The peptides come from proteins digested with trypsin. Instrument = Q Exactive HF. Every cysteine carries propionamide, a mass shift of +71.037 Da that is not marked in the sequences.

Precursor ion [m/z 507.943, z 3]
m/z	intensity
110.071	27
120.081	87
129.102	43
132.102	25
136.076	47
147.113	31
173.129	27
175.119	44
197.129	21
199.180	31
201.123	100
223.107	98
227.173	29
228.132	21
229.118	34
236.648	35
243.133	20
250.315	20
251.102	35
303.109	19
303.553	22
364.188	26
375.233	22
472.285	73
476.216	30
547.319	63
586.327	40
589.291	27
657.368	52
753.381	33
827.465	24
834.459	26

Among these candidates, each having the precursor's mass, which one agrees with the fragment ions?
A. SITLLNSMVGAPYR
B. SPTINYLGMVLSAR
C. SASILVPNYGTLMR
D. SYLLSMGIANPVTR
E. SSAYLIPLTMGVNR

D

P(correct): 99%
Peak identities: 136.076 [Imm-Y]; 173.129 [int. LS-CO]; 175.119 [y1]; 197.129 [int. PV]; 199.180 [int. LL-CO]; 201.123 [int. LS]; 223.107 [a2]; 227.173 [int. LL]; 228.132 [y4-NH3 2+]; 236.648 [y4 2+]; 251.102 [b2]; 364.188 [b3]; 375.233 [y3]; 472.285 [y4]; 586.327 [y5]; 657.368 [y6]; 827.465 [y8]